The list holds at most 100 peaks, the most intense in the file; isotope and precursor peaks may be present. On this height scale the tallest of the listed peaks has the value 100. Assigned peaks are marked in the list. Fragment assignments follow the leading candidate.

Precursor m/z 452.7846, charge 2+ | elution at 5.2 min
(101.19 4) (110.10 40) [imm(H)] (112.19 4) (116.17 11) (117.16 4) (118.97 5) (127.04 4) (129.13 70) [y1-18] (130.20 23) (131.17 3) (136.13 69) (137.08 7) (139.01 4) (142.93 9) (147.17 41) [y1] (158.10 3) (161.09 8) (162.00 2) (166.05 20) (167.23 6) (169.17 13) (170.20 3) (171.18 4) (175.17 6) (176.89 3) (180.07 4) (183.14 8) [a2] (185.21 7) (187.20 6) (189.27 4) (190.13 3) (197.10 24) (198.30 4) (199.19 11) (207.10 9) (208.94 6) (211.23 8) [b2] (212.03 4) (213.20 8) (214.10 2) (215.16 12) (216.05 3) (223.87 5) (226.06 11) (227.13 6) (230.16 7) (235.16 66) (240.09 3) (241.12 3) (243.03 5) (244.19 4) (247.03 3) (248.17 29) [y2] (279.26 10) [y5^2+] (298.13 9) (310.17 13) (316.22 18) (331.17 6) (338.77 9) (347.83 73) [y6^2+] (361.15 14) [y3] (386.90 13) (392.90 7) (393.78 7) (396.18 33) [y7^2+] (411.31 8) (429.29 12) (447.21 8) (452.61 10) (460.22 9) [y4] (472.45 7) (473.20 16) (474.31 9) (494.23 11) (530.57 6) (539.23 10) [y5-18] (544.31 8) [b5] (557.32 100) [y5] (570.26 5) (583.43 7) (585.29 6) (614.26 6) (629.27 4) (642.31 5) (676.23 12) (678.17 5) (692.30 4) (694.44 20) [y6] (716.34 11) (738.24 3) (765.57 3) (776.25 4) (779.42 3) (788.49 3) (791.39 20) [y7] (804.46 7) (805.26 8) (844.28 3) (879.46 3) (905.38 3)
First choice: IPHPVITK (prob. 0.99)
Mods: none
Calculated monoisotopic mass: 903.5542 Da
Mass error: +0.5 ppm
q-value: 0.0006
Residues the ladder does not order: none

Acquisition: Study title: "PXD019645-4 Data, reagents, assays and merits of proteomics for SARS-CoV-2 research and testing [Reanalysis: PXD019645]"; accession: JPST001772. The peptides result from digestion with trypsin. The instrument in this experiment was Orbitrap Fusion Lumos. Fragment masses are of low resolution, good to about 0.5 m/z.